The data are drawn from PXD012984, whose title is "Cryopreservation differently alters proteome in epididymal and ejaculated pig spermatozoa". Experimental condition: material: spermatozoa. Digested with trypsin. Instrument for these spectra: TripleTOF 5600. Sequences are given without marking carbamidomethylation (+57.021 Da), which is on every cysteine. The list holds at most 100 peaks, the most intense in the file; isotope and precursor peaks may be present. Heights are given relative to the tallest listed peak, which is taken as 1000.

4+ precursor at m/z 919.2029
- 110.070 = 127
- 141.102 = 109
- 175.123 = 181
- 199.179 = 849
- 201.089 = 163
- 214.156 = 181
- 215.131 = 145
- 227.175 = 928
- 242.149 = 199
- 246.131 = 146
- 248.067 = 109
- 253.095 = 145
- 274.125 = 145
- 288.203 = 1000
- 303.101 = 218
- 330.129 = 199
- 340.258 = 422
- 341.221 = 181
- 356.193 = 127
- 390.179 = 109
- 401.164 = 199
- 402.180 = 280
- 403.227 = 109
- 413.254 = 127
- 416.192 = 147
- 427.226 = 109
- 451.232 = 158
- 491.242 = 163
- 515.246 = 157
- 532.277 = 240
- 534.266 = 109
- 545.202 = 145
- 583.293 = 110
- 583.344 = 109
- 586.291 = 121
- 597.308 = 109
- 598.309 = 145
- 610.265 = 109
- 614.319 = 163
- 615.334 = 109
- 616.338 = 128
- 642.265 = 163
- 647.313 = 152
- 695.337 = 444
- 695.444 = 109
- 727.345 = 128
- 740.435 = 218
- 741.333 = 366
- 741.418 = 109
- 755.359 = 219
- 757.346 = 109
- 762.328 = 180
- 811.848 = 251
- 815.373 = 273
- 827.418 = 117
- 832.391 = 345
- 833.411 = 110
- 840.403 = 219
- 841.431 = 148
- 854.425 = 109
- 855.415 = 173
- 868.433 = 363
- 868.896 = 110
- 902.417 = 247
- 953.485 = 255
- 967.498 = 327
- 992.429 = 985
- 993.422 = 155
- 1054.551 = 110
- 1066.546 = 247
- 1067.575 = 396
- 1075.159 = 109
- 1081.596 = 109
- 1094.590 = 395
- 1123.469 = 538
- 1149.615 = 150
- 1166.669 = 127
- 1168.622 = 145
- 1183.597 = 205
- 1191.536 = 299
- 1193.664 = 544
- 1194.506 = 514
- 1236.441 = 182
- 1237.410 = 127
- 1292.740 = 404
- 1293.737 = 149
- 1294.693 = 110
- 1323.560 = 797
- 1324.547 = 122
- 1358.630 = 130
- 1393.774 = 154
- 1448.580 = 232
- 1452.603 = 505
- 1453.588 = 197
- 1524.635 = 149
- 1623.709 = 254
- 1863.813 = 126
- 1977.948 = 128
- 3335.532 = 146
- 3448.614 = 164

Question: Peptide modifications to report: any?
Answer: The answer is no.

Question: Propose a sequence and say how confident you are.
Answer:
1. LLLLNQFHDVVTGSCIQLVAEEAMCHYEDIR (prob. 99%)

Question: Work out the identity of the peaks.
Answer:
- y(2), 288.203
- y(3), 403.227
- y(4), 532.277
- y(5), 695.337
- y(6), 832.391
- y(7), 992.429
- y(8), 1123.469
- y(9), 1194.506
- y(10), 1323.560
- y(11), 1452.603
- y(12)^2, 762.328
- y(13)^2, 811.848
- y(15), 1863.813
- y(20)^2, 1191.536
- b(2), 227.175
- b(3), 340.258
- b(6), 695.444
- b(9), 1094.590
- b(10), 1193.664
- b(11), 1292.740
- b(12), 1393.774
- y(4)-17, 515.246
- y(6)-17, 815.373
- b(19)-17^2, 1067.575
- a(2), 199.179
- internal-IQ-28, 214.156
- internal-IQ, 242.149
- internal-HD, 253.095
- internal-AEE, 330.129
- internal-LLN, 341.221
- internal-LNQ, 356.193
- internal-NQF, 390.179
- internal-AEEA, 401.164
- internal-CIQ, 402.180
- internal-HDVV, 451.232
- internal-HYED, 545.202
- imm. H, 110.070
- b(11) M+1, 1293.737

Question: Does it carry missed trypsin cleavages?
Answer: The peptide contains none.

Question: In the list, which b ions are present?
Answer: b2, b3, b6, b9, b10, b11 and b12.